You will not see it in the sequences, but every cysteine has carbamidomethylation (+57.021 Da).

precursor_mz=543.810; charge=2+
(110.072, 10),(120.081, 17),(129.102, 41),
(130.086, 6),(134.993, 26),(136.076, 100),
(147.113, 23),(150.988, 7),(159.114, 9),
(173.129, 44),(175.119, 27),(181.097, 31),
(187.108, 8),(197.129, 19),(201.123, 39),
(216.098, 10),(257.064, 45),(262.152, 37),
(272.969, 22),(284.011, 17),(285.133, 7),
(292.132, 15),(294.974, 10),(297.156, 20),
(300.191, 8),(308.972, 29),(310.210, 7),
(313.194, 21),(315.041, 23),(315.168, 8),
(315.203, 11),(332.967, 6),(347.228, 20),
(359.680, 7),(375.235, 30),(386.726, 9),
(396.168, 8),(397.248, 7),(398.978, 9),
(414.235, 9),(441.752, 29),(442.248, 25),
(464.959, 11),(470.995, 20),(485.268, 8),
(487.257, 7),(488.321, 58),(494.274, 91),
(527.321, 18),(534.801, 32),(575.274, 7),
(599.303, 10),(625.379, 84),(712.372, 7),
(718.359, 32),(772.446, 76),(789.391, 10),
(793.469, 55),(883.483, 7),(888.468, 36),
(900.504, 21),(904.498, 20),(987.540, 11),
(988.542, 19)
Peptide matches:
#1 VSQFHLLSR: 99%
Mods: none | Chemical formula: C49H79N15O13 | Calculated mass: 1085.5982 Da | Intensity explained: 50% | Source protein: tRNA wybutosine-synthesizing protein 4 (LCMT2, O60294) | Order not shown by the fragments: none
Ion assignments:
m/z 110.072: imm H
m/z 120.081: imm F
m/z 159.114: a2
m/z 173.129: internal LS-CO
m/z 175.119: y1
m/z 187.108: b2
m/z 201.123: internal LS
m/z 216.098: internal SQ
m/z 262.152: y2
m/z 285.133: internal FH
m/z 297.156: b3-H2O
m/z 313.194: y5++
m/z 315.168: b3
m/z 375.235: y3
m/z 386.726: y6++
m/z 441.752: y7-H2O++
m/z 442.248: y7-NH3++
m/z 485.268: y8-H2O++
m/z 488.321: y4
m/z 494.274: y8++
m/z 534.801: prec-H2O++
m/z 599.303: b5
m/z 625.379: y5
m/z 712.372: b6
m/z 772.446: y6
m/z 883.483: y7-NH3
m/z 900.504: y7
m/z 987.540: y8

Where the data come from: The sample is from Homo sapiens. Digested with trypsin. Frag. method: HCD.